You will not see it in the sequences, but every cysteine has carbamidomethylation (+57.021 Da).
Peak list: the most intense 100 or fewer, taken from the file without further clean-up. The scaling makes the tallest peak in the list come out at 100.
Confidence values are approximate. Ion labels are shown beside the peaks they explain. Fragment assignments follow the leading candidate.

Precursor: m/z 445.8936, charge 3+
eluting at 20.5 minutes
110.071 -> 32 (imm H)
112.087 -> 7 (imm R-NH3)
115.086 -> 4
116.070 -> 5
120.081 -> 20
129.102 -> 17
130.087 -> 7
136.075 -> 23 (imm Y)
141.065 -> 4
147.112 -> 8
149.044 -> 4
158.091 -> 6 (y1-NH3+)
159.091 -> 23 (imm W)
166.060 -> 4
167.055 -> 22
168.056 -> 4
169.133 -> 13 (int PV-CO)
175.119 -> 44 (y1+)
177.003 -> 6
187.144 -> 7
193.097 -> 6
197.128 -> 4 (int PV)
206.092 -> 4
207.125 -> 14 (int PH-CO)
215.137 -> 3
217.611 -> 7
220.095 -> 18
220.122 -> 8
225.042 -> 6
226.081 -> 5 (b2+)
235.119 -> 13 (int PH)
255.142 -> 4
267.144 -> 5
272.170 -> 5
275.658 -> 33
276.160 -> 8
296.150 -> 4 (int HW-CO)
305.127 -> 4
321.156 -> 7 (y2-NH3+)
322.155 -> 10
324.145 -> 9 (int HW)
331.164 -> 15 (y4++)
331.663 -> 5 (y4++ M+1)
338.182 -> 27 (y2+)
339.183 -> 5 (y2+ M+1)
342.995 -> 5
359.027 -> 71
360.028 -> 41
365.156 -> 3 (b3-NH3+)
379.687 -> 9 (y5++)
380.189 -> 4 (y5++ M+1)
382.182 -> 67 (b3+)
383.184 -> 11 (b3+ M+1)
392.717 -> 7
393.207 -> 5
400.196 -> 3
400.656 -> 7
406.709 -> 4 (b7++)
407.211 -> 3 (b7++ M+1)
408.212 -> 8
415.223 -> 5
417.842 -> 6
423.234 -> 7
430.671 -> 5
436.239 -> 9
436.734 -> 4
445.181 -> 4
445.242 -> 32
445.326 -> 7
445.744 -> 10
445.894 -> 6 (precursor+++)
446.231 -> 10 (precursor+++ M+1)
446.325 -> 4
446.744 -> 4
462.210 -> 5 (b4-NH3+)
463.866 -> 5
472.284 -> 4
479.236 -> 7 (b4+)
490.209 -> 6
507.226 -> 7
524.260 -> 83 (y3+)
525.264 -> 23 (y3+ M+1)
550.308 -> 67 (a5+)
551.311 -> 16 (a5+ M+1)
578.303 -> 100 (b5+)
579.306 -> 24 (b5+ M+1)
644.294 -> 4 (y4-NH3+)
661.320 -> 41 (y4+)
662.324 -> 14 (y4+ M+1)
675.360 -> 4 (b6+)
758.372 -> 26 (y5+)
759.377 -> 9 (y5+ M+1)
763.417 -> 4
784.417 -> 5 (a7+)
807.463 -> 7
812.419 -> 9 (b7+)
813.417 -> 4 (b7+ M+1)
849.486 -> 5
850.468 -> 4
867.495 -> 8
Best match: (pyro)-QNRPVPHWYR [very high]
Modified residues: cyclisation to pyroglutamate on the N-terminus | Chemical formula: C62H86N20O14 | Precursor mass error: -3.2 ppm | Intensity explained: 61% | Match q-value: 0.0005 | Order taken from the database: Q1-N2

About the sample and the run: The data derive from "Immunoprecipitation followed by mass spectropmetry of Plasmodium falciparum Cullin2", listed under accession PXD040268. Biological source: Plasmodium falciparum 3D7. Sample details: material: asexual blood-stage parasites (saponin-isolated); extract: anti-HA immunoprecipitate. The protease here was trypsin. MS instrument: Q Exactive HF | fragmentation: HCD.